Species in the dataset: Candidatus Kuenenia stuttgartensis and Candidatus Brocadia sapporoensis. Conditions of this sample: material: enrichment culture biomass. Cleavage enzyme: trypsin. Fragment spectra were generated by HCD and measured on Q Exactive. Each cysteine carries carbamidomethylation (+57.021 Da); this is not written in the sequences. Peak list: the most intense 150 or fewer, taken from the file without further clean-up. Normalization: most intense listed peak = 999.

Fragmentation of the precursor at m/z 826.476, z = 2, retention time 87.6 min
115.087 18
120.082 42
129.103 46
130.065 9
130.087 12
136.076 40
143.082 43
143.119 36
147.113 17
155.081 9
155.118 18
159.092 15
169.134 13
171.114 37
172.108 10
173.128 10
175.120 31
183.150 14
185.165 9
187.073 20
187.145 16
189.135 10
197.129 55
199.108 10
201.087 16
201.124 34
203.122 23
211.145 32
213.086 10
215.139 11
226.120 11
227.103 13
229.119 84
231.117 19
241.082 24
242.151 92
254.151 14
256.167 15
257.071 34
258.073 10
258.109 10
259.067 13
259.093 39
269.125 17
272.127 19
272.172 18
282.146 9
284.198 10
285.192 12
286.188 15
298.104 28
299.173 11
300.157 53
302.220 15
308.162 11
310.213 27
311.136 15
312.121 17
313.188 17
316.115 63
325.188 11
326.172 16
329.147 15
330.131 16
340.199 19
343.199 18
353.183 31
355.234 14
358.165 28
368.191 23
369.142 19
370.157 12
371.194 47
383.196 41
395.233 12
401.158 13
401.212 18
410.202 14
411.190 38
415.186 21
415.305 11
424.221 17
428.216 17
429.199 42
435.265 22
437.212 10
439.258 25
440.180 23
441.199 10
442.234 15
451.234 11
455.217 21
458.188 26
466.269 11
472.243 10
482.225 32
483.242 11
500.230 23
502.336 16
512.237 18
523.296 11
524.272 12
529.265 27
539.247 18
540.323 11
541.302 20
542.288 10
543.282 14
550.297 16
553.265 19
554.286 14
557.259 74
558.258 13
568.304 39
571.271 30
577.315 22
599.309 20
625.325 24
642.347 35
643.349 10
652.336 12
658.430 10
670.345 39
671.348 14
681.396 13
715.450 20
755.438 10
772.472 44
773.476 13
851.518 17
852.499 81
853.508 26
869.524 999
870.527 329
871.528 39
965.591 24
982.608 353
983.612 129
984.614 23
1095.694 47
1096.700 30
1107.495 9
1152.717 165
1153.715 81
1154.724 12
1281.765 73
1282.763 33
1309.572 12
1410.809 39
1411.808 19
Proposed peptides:
1. AAVEEGILPGGGVSLLR(me) | 0.70
2. another sequence or form | 0.30
Neutral mass: 1650.937 Da
Assigned peaks: 115.087 a2, 143.082 b2, 143.119 internal AV-CO, 155.081 internal PG, 171.114 internal AV, 172.108 y1-NH3, 173.128 internal SL-CO, 183.150 internal LP-CO, 187.073 internal EG, 189.135 y1, 201.124 internal SL, 211.145 internal LP, 229.119 internal VE, 241.082 internal EE-H2O, 242.151 b3, 259.093 internal EE, 269.125 internal PGGG, 282.146 internal AVE-H2O, 284.198 internal GIL, 285.192 y2-NH3, 298.104 internal EEG-H2O, 300.157 internal AVE, 302.220 y2, 316.115 internal EEG, 325.188 internal LPGG, 343.199 a4, 353.183 b4-H2O, 358.165 internal VEE, 371.194 b4, 415.186 internal VEEG, 415.305 y3, 429.199 internal AVEE, 435.265 y9(2+), 482.225 b5-H2O, 502.336 y4, 529.265 a6, 539.247 b6-H2O, 557.259 b6, 558.258 b6 iso1, 642.347 a7, 643.349 a7 iso1, 652.336 b7-H2O, 658.430 y6, 670.345 b7, 671.348 b7 iso1, 715.450 y7, 755.438 y15(2+), 772.472 y8, 773.476 y8 iso1, 851.518 y9-H2O, 852.499 y9-NH3, 853.508 y9-NH3 iso1, 869.524 y9, 870.527 y9 iso1, 871.528 y9 iso2, 965.591 y10-NH3, 982.608 y10, 983.612 y10 iso1, 984.614 y10 iso2, 1095.694 y11, 1096.700 y11 iso1, 1152.717 y12, 1153.715 y12 iso1, 1154.724 y12 iso2, 1281.765 y13, 1282.763 y13 iso1, 1410.809 y14, 1411.808 y14 iso1